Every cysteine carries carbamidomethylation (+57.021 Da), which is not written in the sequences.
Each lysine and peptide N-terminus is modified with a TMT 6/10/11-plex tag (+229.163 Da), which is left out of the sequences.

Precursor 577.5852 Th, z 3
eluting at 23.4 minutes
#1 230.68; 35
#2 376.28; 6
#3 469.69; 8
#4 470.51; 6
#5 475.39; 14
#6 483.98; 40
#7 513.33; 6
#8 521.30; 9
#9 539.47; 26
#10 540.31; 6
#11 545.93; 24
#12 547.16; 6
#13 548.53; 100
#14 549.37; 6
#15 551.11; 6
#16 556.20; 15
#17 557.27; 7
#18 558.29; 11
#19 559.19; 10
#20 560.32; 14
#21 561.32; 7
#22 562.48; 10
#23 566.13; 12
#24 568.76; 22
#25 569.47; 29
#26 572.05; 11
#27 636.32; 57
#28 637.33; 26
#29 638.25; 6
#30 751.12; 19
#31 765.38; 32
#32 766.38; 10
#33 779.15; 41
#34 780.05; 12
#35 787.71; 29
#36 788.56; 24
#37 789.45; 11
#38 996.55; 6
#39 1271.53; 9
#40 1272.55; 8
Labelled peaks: y8²⁺ = 548.53 | b3 or b8²⁺ = 636.32 | b10²⁺ = 779.15 | y7²⁺ = 483.98 | y3²⁺ = 230.68 | b4 = 765.38 | y8-H2O²⁺ = 539.47 | y4-NH3 = 558.29 | b4+i = 766.38 | b8 = 1271.53 | b2 = 521.30 | b8+i = 1272.55
Putative peptide: CMDENNYDRER - confident
Elemental formula: C65[13C]4H108N21[15N]O26S2
Explained intensity: 51%
Cleavages seen: 5 of 10
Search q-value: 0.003
From protein: Coiled-coil-helix-coiled-coil-helix domain-containing protein 7 (Chchd7, Q8K2Q5)
Location: 26-36
Neutral mass: 1729.734 Da

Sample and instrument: The material is from Mus musculus. The protease used was trypsin. For these measurements the instrument was Orbitrap Fusion Lumos and fragmentation was done by CID. Fragment m/z values are accurate only to about 0.5.